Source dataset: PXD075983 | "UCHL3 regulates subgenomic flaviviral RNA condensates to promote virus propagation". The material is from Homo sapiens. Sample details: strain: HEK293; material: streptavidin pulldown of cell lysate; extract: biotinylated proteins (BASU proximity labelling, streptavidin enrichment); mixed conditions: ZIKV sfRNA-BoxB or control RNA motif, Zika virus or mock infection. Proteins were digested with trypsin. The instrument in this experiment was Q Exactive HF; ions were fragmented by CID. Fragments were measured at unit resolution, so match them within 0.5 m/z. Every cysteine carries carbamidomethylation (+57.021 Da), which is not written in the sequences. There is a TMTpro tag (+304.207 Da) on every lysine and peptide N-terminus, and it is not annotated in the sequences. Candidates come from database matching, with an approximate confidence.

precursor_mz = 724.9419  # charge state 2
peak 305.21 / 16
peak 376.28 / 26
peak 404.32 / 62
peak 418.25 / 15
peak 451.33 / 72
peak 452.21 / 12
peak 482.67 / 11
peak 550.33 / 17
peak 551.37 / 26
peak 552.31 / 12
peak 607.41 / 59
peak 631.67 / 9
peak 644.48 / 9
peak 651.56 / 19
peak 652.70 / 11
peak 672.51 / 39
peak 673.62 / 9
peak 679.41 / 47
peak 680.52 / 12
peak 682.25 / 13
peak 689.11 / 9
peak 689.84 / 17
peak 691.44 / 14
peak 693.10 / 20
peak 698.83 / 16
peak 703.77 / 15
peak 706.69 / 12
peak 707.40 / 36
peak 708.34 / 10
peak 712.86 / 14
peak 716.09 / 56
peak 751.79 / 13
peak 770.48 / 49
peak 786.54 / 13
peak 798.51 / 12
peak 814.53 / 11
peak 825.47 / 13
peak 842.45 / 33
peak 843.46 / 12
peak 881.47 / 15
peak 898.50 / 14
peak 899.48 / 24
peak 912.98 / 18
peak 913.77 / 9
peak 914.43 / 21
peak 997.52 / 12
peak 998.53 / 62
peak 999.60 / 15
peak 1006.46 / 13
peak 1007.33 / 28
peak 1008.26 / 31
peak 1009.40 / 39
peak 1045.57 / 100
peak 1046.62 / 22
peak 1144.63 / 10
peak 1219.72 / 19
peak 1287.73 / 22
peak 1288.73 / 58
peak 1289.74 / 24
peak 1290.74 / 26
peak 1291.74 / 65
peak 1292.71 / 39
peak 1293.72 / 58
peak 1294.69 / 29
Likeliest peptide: VFQYGVK
Posterior probability: 99%
Calculated monoisotopic mass: 1447.8684 Da; Precursor error: +0.6 ppm; Matched intensity: 47%; Bonds covered: 6 of 6; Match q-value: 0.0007; Species: Homo sapiens
Peak assignments: 376.28 a1 | 404.32 b1 | 451.33 y1 | 452.21 y1 isotope | 550.33 y2 | 551.37 b2 | 552.31 b2 isotope | 607.41 y3 | 651.56 a3 | 679.41 b3 | 680.52 b3 isotope | 716.09 precursor-H2O++ | 770.48 y4 | 825.47 b4-NH3 | 842.45 b4 | 843.46 b4 isotope | 881.47 b5-H2O or y5-NH3 | 898.50 y5 | 899.48 b5 | 998.53 b6 | 999.60 b6 isotope | 1045.57 y6 | 1046.62 y6 isotope